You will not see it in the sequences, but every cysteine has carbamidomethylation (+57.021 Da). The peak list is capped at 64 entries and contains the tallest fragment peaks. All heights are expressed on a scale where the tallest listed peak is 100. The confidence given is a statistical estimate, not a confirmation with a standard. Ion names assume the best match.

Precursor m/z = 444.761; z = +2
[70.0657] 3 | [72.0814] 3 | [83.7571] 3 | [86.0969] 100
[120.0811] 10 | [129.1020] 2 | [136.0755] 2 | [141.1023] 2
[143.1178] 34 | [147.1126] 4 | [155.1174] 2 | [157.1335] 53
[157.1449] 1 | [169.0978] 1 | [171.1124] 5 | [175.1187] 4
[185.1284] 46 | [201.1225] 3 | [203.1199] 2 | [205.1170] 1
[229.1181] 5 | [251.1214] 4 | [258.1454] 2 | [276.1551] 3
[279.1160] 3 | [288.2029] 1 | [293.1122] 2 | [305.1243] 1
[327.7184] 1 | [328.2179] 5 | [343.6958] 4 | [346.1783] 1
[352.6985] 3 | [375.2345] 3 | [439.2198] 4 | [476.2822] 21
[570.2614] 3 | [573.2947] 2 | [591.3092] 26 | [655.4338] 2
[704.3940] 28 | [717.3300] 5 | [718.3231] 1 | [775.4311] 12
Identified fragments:
immonium L/I 86.0969
a2 157.1335
b2 185.1284
y6 704.3940
y5 591.3092
y4 476.2822
y7 775.4311
internal LD 229.1181
y1 175.1187
y6-H2O^2 343.6958
y3 375.2345
internal SL 201.1225
y6^2 352.6985
y5-H2O 573.2947
y2 288.2029
Peptide: LALDTSLR - near certain, 99%
Chemical formula: C38H69N11O13
Cleavages seen: 7 of 7
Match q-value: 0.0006
From protein: Uncharacterized protein (PSYICH_LOCUS3577, A0A9P0CRH9)
Protein positions: 131-138
Taxon: Psylliodes chrysocephalus

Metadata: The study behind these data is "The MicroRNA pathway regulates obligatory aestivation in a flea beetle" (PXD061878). Source organism: Psylliodes chrysocephalus. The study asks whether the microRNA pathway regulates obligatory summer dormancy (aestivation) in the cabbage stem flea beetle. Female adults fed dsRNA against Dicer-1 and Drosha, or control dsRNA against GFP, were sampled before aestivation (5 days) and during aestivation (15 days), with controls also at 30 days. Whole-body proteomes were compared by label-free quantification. Recorded for this sample: material: whole body, adult females (pool of 4). The proteins were cleaved with trypsin. Mass spectrometer: Q Exactive. Fragmentation method: HCD.